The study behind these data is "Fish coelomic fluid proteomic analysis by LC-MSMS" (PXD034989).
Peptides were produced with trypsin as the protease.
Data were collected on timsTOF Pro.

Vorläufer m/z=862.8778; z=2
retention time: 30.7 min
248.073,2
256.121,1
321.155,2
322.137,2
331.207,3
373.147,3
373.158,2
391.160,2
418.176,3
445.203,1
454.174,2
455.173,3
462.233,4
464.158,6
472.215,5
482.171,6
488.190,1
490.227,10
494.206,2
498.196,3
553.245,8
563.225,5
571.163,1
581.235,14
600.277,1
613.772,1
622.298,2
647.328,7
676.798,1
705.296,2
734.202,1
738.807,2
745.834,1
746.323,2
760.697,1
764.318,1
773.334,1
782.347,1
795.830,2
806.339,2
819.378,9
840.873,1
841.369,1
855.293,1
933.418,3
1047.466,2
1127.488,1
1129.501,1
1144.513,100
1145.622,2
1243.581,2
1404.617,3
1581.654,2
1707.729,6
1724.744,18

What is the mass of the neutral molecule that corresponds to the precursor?
The value is 1723.741 Da, the product of (m/z − 1.00728) and 2.

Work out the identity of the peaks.
331.207 → y3
647.328 → y6
819.378 → y8
933.418 → y9
1047.466 → y10
1144.513 → y11
1243.581 → y12
622.298 → y12++
745.834 → y14++
322.137 → b3
482.171 → b4
581.235 → b5
1127.488 → y11-NH3
613.772 → y12-NH3++
464.158 → b4-H2O
563.225 → b5-H2O
454.174 → a4
553.245 → a5
1724.744 → prec
418.176 → int. ASC(cam)V
498.196 → int. PNNGD

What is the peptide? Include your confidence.
YASC(cam)VPNNGDC(cam)GVGVR
Confidence: confident